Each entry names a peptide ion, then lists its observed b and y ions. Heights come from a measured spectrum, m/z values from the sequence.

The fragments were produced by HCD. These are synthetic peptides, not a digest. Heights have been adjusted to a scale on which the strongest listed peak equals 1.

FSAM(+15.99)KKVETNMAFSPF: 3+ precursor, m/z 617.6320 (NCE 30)
166.086 0.157 y1
235.108 0.054 b2
263.139 1.000 y2
306.145 0.030 b3
350.171 0.090 y3
453.180 0.023 b4
576.790 0.053 b10++
581.275 0.027 b5
642.310 0.069 b11++
677.828 0.151 b12++
709.370 0.010 b6
751.363 0.052 b13++
794.879 0.070 b14++
808.439 0.017 b7
852.410 0.033 y15++
1283.612 0.008 b11
1354.649 0.014 b12

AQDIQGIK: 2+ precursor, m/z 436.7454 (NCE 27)
147.113 0.075 y1
200.103 0.266 b2
260.197 0.018 y2
279.684 0.002 y5++
315.130 0.080 b3
317.218 0.129 y3
401.227 0.064 y7++
445.277 0.093 y4
556.273 0.002 b5
558.361 0.126 y5
613.294 0.007 b6
673.388 1.000 y6
726.378 0.004 b7
801.446 0.043 y7

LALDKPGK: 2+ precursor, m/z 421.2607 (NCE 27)
147.113 0.021 y1
185.128 0.552 b2
204.134 0.014 y2
215.145 0.002 y4++
272.658 0.003 y5++
298.213 0.020 b3
301.187 0.364 y3
329.200 0.240 y6++
364.719 0.253 y7++
413.239 0.024 b4
429.282 0.183 y4
541.334 0.003 b5
544.309 0.338 y5
638.387 0.003 b6
657.393 1.000 y6
695.409 0.008 b7
728.430 0.562 y7

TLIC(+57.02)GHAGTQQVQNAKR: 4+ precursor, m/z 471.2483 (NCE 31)
175.119 0.259 y1
215.139 0.579 b2
244.651 0.056 y4++
303.214 0.059 y2
308.680 0.047 y5++
358.214 0.088 y6++
374.251 0.125 y3
446.573 0.085 y12+++
465.580 0.166 y13+++
488.294 0.300 y4
518.923 0.634 y14+++
545.275 0.070 b5
556.618 1.000 y15+++
565.307 0.132 y10++
594.313 0.098 y16+++
600.826 0.199 y11++
616.353 0.918 y5
669.355 0.124 y12++
697.866 0.403 y13++
715.421 0.315 y6
777.881 0.415 y14++
843.480 0.130 y7

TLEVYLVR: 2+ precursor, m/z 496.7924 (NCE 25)
175.119 0.041 y1
215.139 0.451 b2
274.187 0.053 y2
275.671 0.017 y4++
325.205 0.003 y5++
344.182 0.173 b3
387.271 0.065 y3
389.727 0.006 y6++
443.250 0.032 b4
446.269 0.022 y7++
550.335 0.282 y4
606.313 0.006 b5
649.403 0.315 y5
719.397 0.003 b6
778.446 1.000 y6
818.466 0.001 b7
891.530 0.020 y7

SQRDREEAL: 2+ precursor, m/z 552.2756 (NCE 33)
132.102 0.508 y1
203.139 0.199 y2
216.098 0.226 b2
322.167 0.217 b5++
386.688 0.404 b6++
451.210 1.000 b7++
486.728 0.306 b8++
487.226 0.688 b4
508.760 0.186 y8++
617.325 0.588 y5
732.352 0.380 y6

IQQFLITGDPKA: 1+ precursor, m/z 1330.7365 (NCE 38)
218.150 0.290 y2
242.150 0.879 b2
315.203 0.933 y3
370.208 1.000 b3
517.277 0.433 b4
588.299 0.114 y6
630.361 0.112 b5

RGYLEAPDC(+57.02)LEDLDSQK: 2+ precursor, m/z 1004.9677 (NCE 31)
147.113 0.337 y1
214.130 0.017 b2
275.171 0.237 y2
362.203 1.000 y3
377.193 0.046 b3
477.230 0.438 y4
490.277 0.160 b4
531.737 0.016 b9++
588.279 0.042 b10++
590.314 0.512 y5
619.320 0.596 b5
690.357 0.779 b6
705.341 0.242 y6
710.314 0.050 b12++
787.410 0.040 b7
834.384 0.114 y7
867.886 0.020 b15++
902.437 0.519 b8
947.468 0.042 y8
1062.467 0.146 b9
1107.499 0.116 y9
1175.551 0.126 b10
1304.594 0.140 b11
1319.578 0.095 y11
1390.615 0.053 y12
1419.621 0.204 b12
1532.705 0.021 b13
1647.732 0.059 b14

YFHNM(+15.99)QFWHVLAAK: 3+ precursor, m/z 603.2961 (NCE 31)
147.113 0.693 y1
218.150 0.350 y2
289.187 0.481 y3
311.139 0.176 b2
319.703 0.454 y6++
355.142 0.045 b5++
402.271 0.591 y4
412.742 0.139 y7++
419.171 0.050 b6++
448.198 0.508 b3
486.277 0.051 y8++
501.340 0.621 y5
562.241 0.069 b4
638.398 1.000 y6
654.274 0.858 b9++
680.845 0.369 y11++
703.809 0.485 b10++
709.276 0.075 b5
749.375 0.910 y12++
760.351 0.389 b11++
795.869 0.272 b12++
822.909 0.144 y13++
824.478 0.418 y7
831.388 0.146 b13++
837.335 0.266 b6
971.546 0.224 y8
984.403 0.288 b7
1099.605 0.077 y9
1170.483 0.157 b8

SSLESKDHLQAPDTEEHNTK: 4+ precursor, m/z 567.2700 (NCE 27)
147.113 0.109 y1
175.071 0.232 b2
314.656 0.100 y5++
362.203 0.056 y3
417.198 0.094 b4
429.701 0.394 y7++
442.709 0.135 b8++
461.556 0.084 y12+++
499.251 0.181 b9++
499.262 0.181 y4
535.741 0.209 y9++
545.585 0.058 y14+++
546.925 0.083 b15+++
563.280 1.000 b10++
571.260 0.193 y10++
588.283 0.076 y15+++
598.799 0.108 b11++
617.294 0.457 y16+++
628.305 0.212 y5
635.289 0.154 y11++
647.325 0.062 b12++
660.308 0.360 y17+++
698.003 0.477 y18+++
704.839 0.329 b13++
707.322 0.122 b19+++
755.363 0.089 b14++
884.405 0.077 b16++
884.411 0.077 b8
1070.475 0.097 y9